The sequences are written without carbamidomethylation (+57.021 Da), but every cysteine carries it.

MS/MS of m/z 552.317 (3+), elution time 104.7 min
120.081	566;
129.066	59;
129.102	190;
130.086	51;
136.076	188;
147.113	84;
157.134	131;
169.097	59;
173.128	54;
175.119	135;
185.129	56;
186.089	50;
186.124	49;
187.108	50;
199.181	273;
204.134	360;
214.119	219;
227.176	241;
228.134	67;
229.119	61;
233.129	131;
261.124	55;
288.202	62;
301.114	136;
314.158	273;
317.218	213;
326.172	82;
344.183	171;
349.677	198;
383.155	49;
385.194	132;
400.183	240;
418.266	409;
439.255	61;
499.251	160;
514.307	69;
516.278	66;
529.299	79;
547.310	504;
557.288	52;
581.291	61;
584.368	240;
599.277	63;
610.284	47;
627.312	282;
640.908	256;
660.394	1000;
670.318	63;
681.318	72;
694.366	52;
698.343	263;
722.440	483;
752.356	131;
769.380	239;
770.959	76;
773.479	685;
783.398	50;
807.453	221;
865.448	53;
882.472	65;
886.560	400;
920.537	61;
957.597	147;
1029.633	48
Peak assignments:
| m/z | ion |
|---|---|
| 147.113 | y1 |
| 204.134 | y2 |
| 317.218 | y3 |
| 418.266 | y4 |
| 547.310 | y5 |
| 660.394 | y6 |
| 773.479 | y7 |
| 886.560 | y8 |
| 957.597 | y9 |
| 214.119 | b2 |
| 400.183 | b4 |
| 499.251 | b5 |
| 627.312 | b6 |
| 698.343 | b7 |
| 769.380 | b8 |
| 882.472 | b9 |
| 129.102 | y1-H2O |
| 130.086 | y1-NH3 |
| 187.108 | y2-NH3 |
| 529.299 | y5-H2O |
| 383.155 | b4-NH3 |
| 610.284 | b6-NH3 |
| 681.318 | b7-NH3 |
| 752.356 | b8-NH3 |
| 865.448 | b9-NH3 |
| 186.124 | a2 |
| 157.134 | int(AL-CO) |
| 185.129 | int(AL) |
| 186.089 | int(NA) |
| 199.181 | int(LL-CO) |
| 227.176 | int(LL) |
| 228.134 | int(VQ) |
| 301.114 | int(NAD) |
| 326.172 | int(LET-H2O) |
| 344.183 | int(LET) |
Best match: VNADVQAALLLETLGK (confidence 60%); alternatively VNADVQAALILETIGK (confidence 35%)
Mass alone cannot separate the I and L versions.
Neutral mass: 1653.929 Da

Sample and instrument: The sample derives from Methylocystis hydrogenophila. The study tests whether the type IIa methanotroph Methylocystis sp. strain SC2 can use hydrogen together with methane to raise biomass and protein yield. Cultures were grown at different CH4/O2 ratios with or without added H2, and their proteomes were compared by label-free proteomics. The sample: strain: SC2; material: cells. Digestion: trypsin. The data come from Q Exactive.